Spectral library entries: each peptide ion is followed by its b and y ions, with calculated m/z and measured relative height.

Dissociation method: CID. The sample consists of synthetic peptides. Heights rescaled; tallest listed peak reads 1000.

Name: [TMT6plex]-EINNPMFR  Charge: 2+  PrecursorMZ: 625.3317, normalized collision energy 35
322.187 ... 50 y2; 359.213 ... 320 b1; 453.228 ... 10 y3; 472.297 ... 150 b2; 550.281 ... 300 y4; 586.340 ... 180 b3; 664.324 ... 120 y5; 700.383 ... 1000 b4;
778.366 ... 240 y6; 797.435 ... 60 b5; 891.451 ... 580 y7; 928.476 ... 480 b6; 1075.544 ... 350 b7

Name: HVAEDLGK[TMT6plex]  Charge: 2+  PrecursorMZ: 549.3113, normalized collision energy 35
237.135 ... 400 b2; 276.624 ... 10 b5²⁺; 308.172 ... 50 b3; 376.276 ... 160 y1; 395.729 ... 10 y5²⁺; 433.297 ... 340 y2; 437.214 ... 100 b4; 480.782 ... 40 y7²⁺;
546.381 ... 60 y3; 661.408 ... 140 y4; 665.325 ... 250 b6; 722.347 ... 40 b7; 790.451 ... 150 y5; 861.488 ... 1000 y6; 960.556 ... 50 y7

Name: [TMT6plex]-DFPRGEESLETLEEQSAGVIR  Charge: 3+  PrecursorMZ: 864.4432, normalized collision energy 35
345.197 ... 409 b1; 365.714 ... 91 y7²⁺; 373.213 ... 91 b4²⁺; 401.724 ... 45 b5²⁺; 430.235 ... 45 y8²⁺; 444.293 ... 227 y4; 466.245 ... 91 b6²⁺; 492.266 ... 136 b2;
494.757 ... 45 y9²⁺; 515.330 ... 227 y5; 530.767 ... 318 b7²⁺; 574.283 ... 227 b8²⁺; 601.822 ... 45 y11²⁺; 602.362 ... 364 y6; 630.825 ... 91 b9²⁺; 666.344 ... 91 y12²⁺;
695.346 ... 909 b10²⁺; 722.886 ... 45 y13²⁺; 730.421 ... 682 y7; 745.870 ... 955 b11²⁺; 802.441 ... 591 b5; 830.923 ... 455 y15²⁺; 859.463 ... 45 y8; 866.933 ... 136 b13²⁺;
895.444 ... 91 y16²⁺; 923.955 ... 91 y17²⁺; 931.484 ... 727 b6; 988.506 ... 591 y9; 995.484 ... 455 b15²⁺; 1002.006 ... 136 y18²⁺; 1039.000 ... 227 b16²⁺; 1050.532 ... 318 y19²⁺;
1060.526 ... 182 b7; 1074.518 ... 273 b17²⁺; 1101.590 ... 318 y10; 1103.029 ... 636 b18²⁺; 1124.066 ... 1000 y20²⁺; 1147.558 ... 182 b8; 1152.563 ... 364 b19²⁺; 1202.638 ... 409 y11;
1209.105 ... 545 b20²⁺; 1260.642 ... 45 b9; 1331.680 ... 136 y12; 1389.685 ... 136 b10; 1444.764 ... 91 y13; 1490.732 ... 91 b11; 1531.796 ... 182 y14; 1603.817 ... 45 b12;
1660.839 ... 45 y15; 1732.859 ... 45 b13

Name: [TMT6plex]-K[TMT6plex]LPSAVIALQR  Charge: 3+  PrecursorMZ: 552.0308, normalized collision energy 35
175.119 ... 130 y1; 294.218 ... 530 b1²⁺; 303.178 ... 40 y2; 350.760 ... 770 b2²⁺; 385.748 ... 10 y7²⁺; 399.286 ... 60 b3²⁺; 416.262 ... 80 y3; 429.264 ... 100 y8²⁺;
442.802 ... 210 b4²⁺; 477.790 ... 50 y9²⁺; 478.321 ... 590 b5²⁺; 487.299 ... 160 y4; 527.855 ... 910 b6²⁺; 534.332 ... 30 y10²⁺; 584.397 ... 890 b7²⁺; 587.428 ... 90 b1;
600.383 ... 250 y5; 619.915 ... 1000 b8²⁺; 676.458 ... 500 b9²⁺; 699.451 ... 170 y6; 700.512 ... 160 b2; 740.487 ... 400 b10²⁺; 770.488 ... 120 y7; 857.520 ... 130 y8;
954.573 ... 530 y9; 955.634 ... 220 b5; 1054.703 ... 30 b6; 1067.657 ... 50 y10; 1167.786 ... 10 b7; 1238.824 ... 20 b8

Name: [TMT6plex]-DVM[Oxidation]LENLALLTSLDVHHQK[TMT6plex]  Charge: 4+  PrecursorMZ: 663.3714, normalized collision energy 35
321.200 ... 10 y3²⁺; 376.276 ... 170 y1; 389.730 ... 30 y4²⁺; 439.264 ... 50 y5²⁺; 444.266 ... 20 b2; 469.603 ... 20 y10³⁺; 496.777 ... 80 y6²⁺; 504.334 ... 30 y2;
507.298 ... 20 y11³⁺; 553.319 ... 180 y7²⁺; 568.672 ... 20 y13³⁺; 591.301 ... 110 b3; 596.835 ... 390 y8²⁺; 606.686 ... 60 y14³⁺; 641.393 ... 90 y3; 647.359 ... 1000 y9²⁺;
649.700 ... 160 y15³⁺; 704.385 ... 800 b4; 716.384 ... 20 b17³⁺; 760.443 ... 430 y11²⁺; 778.452 ... 20 y4; 795.962 ... 400 y12²⁺; 833.428 ... 60 b5; 852.504 ... 50 y13²⁺;
877.521 ... 10 y5; 909.525 ... 70 y14²⁺; 947.471 ... 90 b6; 1060.555 ... 20 b7; 1131.592 ... 50 b8; 1244.676 ... 20 b9

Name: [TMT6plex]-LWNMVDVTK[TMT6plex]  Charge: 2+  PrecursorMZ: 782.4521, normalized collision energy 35
343.254 ... 320 b1; 376.276 ... 270 y1; 477.323 ... 270 y2; 529.334 ... 200 b2; 576.392 ... 1000 y3; 611.329 ... 10 y8²⁺; 643.377 ... 330 b3; 691.419 ... 430 y4;
774.417 ... 240 b4; 790.487 ... 170 y5; 873.485 ... 260 b5; 921.528 ... 220 y6; 988.512 ... 980 b6; 1035.571 ... 350 y7; 1087.581 ... 180 b7; 1188.628 ... 110 b8;
1221.650 ... 450 y8

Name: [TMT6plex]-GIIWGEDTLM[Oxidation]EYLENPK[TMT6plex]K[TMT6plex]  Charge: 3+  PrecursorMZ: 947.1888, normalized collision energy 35
376.276 ... 222 y1; 400.276 ... 111 b2; 415.797 ... 333 y3²⁺; 472.818 ... 222 y4²⁺; 513.360 ... 333 b3; 675.413 ... 222 y7²⁺; 699.439 ... 222 b4; 733.534 ... 111 y2;
830.586 ... 556 y3; 869.994 ... 111 y10²⁺; 885.503 ... 111 b6; 920.518 ... 1000 y11²⁺; 1000.530 ... 222 b7; 1071.064 ... 222 y14²⁺; 1073.672 ... 222 y5; 1101.578 ... 111 b8;
1164.103 ... 222 y15²⁺; 1186.756 ... 222 y6; 1214.662 ... 222 b9; 1220.645 ... 222 y16²⁺; 1232.645 ... 111 b17²⁺; 1738.981 ... 111 y10

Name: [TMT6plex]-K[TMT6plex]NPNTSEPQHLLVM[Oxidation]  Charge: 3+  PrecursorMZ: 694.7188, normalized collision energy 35
265.122 ... 73 y2; 351.239 ... 24 b2²⁺; 378.206 ... 49 y3; 456.787 ... 24 b4²⁺; 491.290 ... 49 y4; 507.311 ... 49 b5²⁺; 550.827 ... 49 b6²⁺; 587.428 ... 49 b1;
615.348 ... 415 b7²⁺; 628.349 ... 49 y5; 642.816 ... 24 y11²⁺; 663.875 ... 1000 b8²⁺; 727.904 ... 708 b9²⁺; 796.433 ... 512 b10²⁺; 798.524 ... 49 b3; 853.460 ... 488 y7;
909.517 ... 366 b12²⁺; 959.052 ... 98 b13²⁺; 1229.689 ... 24 b7

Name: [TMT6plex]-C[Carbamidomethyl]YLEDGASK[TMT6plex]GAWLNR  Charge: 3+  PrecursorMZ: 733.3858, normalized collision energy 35
390.201 ... 40 b1; 402.246 ... 10 y3; 537.325 ... 20 y7²⁺; 553.264 ... 30 b2; 580.841 ... 20 y8²⁺; 588.325 ... 20 y4; 616.359 ... 10 y9²⁺; 644.870 ... 1000 y10²⁺;
659.362 ... 10 y5; 666.348 ... 40 b3; 702.383 ... 170 y11²⁺; 716.384 ... 60 y6; 741.887 ... 20 b9²⁺; 766.905 ... 30 y12²⁺; 770.398 ... 30 b10²⁺; 795.391 ... 60 b4;
805.916 ... 90 b11²⁺; 823.447 ... 30 y13²⁺; 898.956 ... 80 b12²⁺; 904.978 ... 60 y14²⁺; 910.418 ... 340 b5; 955.498 ... 50 b13²⁺; 1012.519 ... 90 b14²⁺; 1038.476 ... 10 b7

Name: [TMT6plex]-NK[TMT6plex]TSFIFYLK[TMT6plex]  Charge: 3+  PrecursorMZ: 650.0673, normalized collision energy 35
344.213 ... 20 b1; 351.239 ... 30 b2²⁺; 376.276 ... 310 y1; 401.763 ... 50 b3²⁺; 445.279 ... 230 b4²⁺; 489.360 ... 380 y2; 518.813 ... 970 b5²⁺; 575.355 ... 1000 b6²⁺;
652.423 ... 30 y3; 730.421 ... 500 b8²⁺; 786.963 ... 180 b9²⁺; 799.492 ... 510 y4; 802.519 ... 30 b3; 889.551 ... 20 b4; 912.576 ... 130 y5; 1036.619 ... 40 b5;
1059.644 ... 40 y6; 1146.676 ... 20 y7; 1149.703 ... 40 b6; 1247.724 ... 10 y8; 1296.772 ... 20 b7

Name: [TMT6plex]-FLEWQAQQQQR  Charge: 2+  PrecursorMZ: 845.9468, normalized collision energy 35
303.178 ... 20 y2; 377.239 ... 400 b1; 431.236 ... 60 y3; 490.323 ... 340 b2; 559.295 ... 190 y4; 619.365 ... 950 b3; 687.353 ... 160 y5; 758.390 ... 440 y6;
805.445 ... 290 b4; 886.449 ... 340 y7; 933.503 ... 450 b5; 1004.540 ... 280 b6; 1072.528 ... 1000 y8; 1132.599 ... 310 b7; 1201.571 ... 510 y9; 1260.657 ... 150 b8;
1314.655 ... 480 y10; 1388.716 ... 110 b9; 1516.775 ... 140 b10